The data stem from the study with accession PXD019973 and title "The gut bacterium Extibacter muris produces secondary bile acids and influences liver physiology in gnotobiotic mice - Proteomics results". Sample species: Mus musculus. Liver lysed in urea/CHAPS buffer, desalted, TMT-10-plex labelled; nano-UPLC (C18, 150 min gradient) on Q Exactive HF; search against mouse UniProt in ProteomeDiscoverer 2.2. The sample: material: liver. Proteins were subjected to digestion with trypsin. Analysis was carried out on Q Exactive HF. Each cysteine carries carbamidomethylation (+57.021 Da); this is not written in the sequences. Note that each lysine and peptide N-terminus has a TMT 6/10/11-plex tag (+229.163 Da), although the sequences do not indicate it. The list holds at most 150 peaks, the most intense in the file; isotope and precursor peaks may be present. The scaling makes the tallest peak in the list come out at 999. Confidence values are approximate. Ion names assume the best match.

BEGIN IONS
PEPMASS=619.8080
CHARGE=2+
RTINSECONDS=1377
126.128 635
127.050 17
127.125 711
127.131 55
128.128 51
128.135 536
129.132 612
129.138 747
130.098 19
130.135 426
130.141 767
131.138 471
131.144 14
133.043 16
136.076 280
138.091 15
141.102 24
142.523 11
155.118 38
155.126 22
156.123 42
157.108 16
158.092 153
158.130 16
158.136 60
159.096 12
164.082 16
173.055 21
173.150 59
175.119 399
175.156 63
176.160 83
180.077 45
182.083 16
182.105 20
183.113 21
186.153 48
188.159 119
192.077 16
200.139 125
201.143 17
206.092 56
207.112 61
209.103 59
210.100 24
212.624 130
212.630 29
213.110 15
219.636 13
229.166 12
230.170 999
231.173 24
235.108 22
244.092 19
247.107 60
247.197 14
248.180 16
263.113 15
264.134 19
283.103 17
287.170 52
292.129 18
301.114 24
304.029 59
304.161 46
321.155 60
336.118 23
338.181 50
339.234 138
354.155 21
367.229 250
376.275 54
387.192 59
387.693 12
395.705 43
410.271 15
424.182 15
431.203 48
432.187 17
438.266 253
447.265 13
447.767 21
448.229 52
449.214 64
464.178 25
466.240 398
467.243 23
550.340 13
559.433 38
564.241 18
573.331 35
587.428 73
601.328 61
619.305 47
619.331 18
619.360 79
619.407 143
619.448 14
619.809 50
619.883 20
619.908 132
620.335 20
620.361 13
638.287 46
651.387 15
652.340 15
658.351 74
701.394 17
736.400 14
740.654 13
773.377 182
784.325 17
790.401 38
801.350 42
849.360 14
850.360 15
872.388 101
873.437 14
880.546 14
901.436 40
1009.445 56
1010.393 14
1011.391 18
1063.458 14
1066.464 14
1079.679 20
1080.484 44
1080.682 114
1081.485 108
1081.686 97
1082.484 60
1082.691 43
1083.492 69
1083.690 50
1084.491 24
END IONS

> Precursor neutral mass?
Computed: 1237.601 Da. Method: (m/z − 1.00728) × 2.

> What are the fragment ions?
230.170,intact tag
130.141,reporter
129.138,reporter
127.125,reporter
126.128,reporter
129.132,reporter
128.135,reporter
131.138,reporter
130.135,reporter
175.119,y1
466.240,y3
136.076,imm Y
438.266,b2
367.229,b1
773.377,b5
158.092,y1-NH3
339.234,a1
872.388,y7
658.351,b4
449.214,y3-NH3
207.112,int(AY-CO)
601.328,b3
321.155,y2-NH3
387.192,b5^2+
127.131,reporter
448.229,y3-H2O
128.128,reporter
338.181,y2
619.809,parent^2+
638.287,y5
801.350,y6
901.436,b6
573.331,a3
464.178,int(YGDQ)
231.173,intact tag isotope
301.114,int(GDQ)
467.243,y3 isotope
336.118,int(YGD)
235.108,int(AY)
173.055,int(GD)
244.092,int(DQ)
264.134,int(QY-CO)
564.241,y4-NH3
292.129,int(QY)
784.325,y6-NH3
157.108,y1-H2O
410.271,a2
873.437,a6
131.144,reporter
159.096,y1-NH3 isotope
387.693,b5^2+ isotope

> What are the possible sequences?
HAYGDQYR
Probability correct: 0.99

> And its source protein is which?
Isocitrate dehydrogenase [NADP] cytoplasmic (Idh1, O88844), residues 133 to 140.

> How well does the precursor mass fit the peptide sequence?
The expected m/z is 619.8094, making the error -2.3 ppm.

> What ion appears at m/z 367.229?
Peak m/z 367.229 -> b1: the first residue (H), charge 1+.